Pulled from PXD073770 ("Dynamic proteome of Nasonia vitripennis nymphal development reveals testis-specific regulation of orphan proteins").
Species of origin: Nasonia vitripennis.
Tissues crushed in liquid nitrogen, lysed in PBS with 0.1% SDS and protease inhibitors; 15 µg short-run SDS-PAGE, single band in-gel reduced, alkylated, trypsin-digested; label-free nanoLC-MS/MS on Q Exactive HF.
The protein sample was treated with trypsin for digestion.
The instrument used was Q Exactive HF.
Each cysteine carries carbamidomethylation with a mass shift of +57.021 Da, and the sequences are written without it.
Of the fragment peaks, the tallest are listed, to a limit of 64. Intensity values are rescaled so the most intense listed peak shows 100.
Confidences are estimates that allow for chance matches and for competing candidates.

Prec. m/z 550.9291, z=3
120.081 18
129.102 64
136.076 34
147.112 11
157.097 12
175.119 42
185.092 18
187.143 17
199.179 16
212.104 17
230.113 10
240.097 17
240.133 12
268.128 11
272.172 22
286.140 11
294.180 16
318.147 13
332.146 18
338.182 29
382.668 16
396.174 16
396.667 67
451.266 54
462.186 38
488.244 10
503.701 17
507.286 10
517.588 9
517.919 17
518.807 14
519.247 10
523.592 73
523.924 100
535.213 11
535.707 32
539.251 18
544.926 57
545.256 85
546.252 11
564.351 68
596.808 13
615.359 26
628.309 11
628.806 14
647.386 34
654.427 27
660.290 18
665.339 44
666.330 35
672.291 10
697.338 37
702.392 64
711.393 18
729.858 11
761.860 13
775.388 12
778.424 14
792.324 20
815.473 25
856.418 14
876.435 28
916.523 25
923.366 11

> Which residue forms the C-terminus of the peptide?
R, arginine.

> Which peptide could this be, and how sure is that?
QEHREEMM(ox)LLYR
Estimated confidence: very strong

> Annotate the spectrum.
136.076 imm(Y); 175.119 y1; 230.113 a2; 240.097 b2-18; 332.146 b5-17^2+; 338.182 y2; 396.174 b6-18^2+; 396.667 b6-17^2+; 451.266 y3; 462.186 b7-17^2+; 535.213 b8-18^2+; 535.707 b8-17^2+; 544.926 parent-18^3+; 545.256 parent-17^3+; 564.351 y4; 596.808 y9-64^2+; 628.806 y9^2+; 647.386 y5-64; 665.339 y10-64^2+; 697.338 y10^2+; 729.858 y11-64^2+; 761.860 y11^2+; 778.424 y6-64; 792.324 b6-17; 923.366 b7-17

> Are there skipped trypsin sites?
1; cleavage was missed after R4.

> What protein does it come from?
Uncharacterized protein (100118531, A0A7M6UVR8), residues 102 to 113 (shared; other genes: 1).

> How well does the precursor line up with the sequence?
Since the calculated m/z is 550.9291, the error works out to 0.0 ppm.

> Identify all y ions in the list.
y1, y2, y3, y4, y9, y10 and y11.